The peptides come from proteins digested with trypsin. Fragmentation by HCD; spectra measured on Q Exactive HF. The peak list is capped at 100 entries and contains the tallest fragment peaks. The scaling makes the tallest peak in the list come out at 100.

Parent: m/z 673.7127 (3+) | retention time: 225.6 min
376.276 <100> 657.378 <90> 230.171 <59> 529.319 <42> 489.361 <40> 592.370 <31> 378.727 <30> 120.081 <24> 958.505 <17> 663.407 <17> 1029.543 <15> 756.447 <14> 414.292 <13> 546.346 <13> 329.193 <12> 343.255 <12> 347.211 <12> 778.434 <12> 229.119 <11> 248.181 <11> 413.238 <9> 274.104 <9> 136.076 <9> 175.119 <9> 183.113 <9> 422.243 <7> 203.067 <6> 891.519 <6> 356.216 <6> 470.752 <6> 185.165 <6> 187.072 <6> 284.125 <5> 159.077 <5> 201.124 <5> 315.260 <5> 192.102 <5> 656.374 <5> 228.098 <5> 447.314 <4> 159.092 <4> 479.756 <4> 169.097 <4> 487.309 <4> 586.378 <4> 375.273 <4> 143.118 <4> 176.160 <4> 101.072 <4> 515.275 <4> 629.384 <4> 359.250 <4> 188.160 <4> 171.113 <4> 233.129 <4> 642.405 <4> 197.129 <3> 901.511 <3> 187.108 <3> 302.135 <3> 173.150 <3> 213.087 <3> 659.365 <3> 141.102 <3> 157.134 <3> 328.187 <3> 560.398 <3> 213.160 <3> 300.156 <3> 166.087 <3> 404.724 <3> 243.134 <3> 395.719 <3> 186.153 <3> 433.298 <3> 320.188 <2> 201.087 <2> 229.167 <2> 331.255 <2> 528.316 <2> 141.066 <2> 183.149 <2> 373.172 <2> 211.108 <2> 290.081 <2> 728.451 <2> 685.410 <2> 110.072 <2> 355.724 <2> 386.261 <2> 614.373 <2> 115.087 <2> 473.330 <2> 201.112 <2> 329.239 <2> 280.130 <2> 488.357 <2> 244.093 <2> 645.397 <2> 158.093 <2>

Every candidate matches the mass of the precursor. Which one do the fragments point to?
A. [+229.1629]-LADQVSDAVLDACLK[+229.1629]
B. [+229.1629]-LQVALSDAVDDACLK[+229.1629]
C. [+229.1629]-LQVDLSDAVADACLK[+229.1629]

A fits best. b and y ion matches: 13 for A, 6 for B and 7 for C.

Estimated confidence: 99%
Assignments:
101.072	imm. Q
143.118	internal-AV-CO
159.077	internal-AD-CO
169.097	internal-VS-H2O
171.113	internal-AV
185.165	internal-VL-CO
187.072	internal-AD
187.108	internal-VS
201.124	internal-LD-CO
203.067	internal-SD
213.160	internal-VL
229.119	internal-LD
230.171	cleaved tag
244.093	internal-DQ
274.104	internal-SDA
284.125	internal-VSD-H2O
290.081	internal-DAC
300.156	internal-LDA
302.135	internal-VSD
315.260	a1
328.187	internal-VLD
343.255	b1
359.250	y1-NH3
373.172	internal-VSDA
376.276	y1
414.292	b2
489.361	y2
529.319	b3
592.370	y3
629.384	a4
645.397	y4-H2O
657.378	b4
663.407	y4
728.451	a5
756.447	b5
778.434	y5
891.519	y6
958.505	b7
1029.543	b8